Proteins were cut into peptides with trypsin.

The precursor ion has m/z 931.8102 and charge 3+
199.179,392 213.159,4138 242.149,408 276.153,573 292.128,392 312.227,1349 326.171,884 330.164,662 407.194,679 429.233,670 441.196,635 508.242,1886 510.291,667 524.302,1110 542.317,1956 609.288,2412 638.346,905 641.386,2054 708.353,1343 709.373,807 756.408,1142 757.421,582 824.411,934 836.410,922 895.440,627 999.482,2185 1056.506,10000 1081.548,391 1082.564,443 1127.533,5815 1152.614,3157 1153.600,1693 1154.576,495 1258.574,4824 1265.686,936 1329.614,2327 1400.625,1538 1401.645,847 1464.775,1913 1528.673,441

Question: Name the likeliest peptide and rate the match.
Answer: VIVTEVDPIN[Deamidated]ALQAAMAGYQVTTMEK
ID confidence: strong

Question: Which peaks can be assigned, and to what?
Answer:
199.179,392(?) 213.159,4138(b2) 242.149,408(LQ internal) 276.153,573(y2) 292.128,392(YQ internal) 312.227,1349(b3) 326.171,884(DPI internal) 330.164,662(VTE internal) 407.194,679(y3) 429.233,670(VTEV internal) 441.196,635(EVDP internal) 508.242,1886(y4) 510.291,667(PIN[Deamidated]AL internal) 524.302,1110(b5-H2O) 542.317,1956(b5) 609.288,2412(y5) 638.346,905(PIN[Deamidated]ALQ internal) 641.386,2054(b6) 708.353,1343(y6) 709.373,807(?) 756.408,1142(b7) 757.421,582(?) 824.411,934(?) 836.410,922(y7) 895.440,627(?) 999.482,2185(y8) 1056.506,10000(y9) 1081.548,391(?) 1082.564,443(?) 1127.533,5815(y10) 1152.614,3157(b11) 1153.600,1693(?) 1154.576,495(?) 1258.574,4824(y11) 1265.686,936(b12) 1329.614,2327(y12) 1400.625,1538(?) 1401.645,847(?) 1464.775,1913(b14) 1528.673,441(?)

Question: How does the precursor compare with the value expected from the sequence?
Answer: Calculated m/z: 931.8065; error: +4.0 ppm.